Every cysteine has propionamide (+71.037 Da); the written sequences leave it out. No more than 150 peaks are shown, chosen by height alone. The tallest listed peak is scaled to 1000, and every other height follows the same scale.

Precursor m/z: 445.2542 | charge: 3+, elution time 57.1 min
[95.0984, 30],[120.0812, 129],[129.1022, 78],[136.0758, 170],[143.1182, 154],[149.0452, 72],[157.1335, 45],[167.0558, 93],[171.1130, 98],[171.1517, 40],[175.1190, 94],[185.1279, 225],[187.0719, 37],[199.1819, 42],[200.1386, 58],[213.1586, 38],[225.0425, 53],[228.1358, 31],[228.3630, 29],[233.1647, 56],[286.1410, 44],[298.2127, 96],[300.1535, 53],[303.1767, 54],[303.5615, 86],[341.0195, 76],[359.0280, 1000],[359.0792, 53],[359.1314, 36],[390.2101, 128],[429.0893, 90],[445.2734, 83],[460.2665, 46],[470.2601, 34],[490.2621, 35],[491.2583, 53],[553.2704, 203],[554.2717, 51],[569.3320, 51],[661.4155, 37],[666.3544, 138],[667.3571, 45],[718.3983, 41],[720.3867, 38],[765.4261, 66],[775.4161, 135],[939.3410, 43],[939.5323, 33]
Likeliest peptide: AVLGEVVLYSGAR
Confidence: 99%
Elemental formula: C60H100N16O18
Calculated mass: 1332.7402 Da
Mass error: +0.5 ppm
Share of listed intensity explained: 31%
Bonds covered: 8 of 12
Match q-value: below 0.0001
Protein's organism: Bos taurus
Observed mass: 1332.741 Da
Residues the ladder does not order: A1-V2, L3-E5, G11-A12
Peaks accounted for: [(136.08, "imm Y"), (143.12, "a2"), (171.11, "b2"), (175.12, "y1"), (286.14, "int. GEV"), (300.15, "int. LGE"), (303.18, "y3"), (390.21, "y4"), (470.26, "b5"), (553.27, "y5"), (554.27, "y5 isotope"), (569.33, "b6"), (666.35, "y6"), (667.36, "y6 isotope"), (765.43, "y7")]

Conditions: Material from Bos taurus was analysed. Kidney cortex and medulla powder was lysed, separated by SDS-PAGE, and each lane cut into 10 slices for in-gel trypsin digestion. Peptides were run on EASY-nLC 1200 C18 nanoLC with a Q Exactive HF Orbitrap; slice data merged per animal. Sample details: strain: German Holstein; material: kidney cortex and medulla; medium: total mixed ration, 15% crude protein. Proteins were digested with trypsin. Mass spectrometer: Q Exactive HF.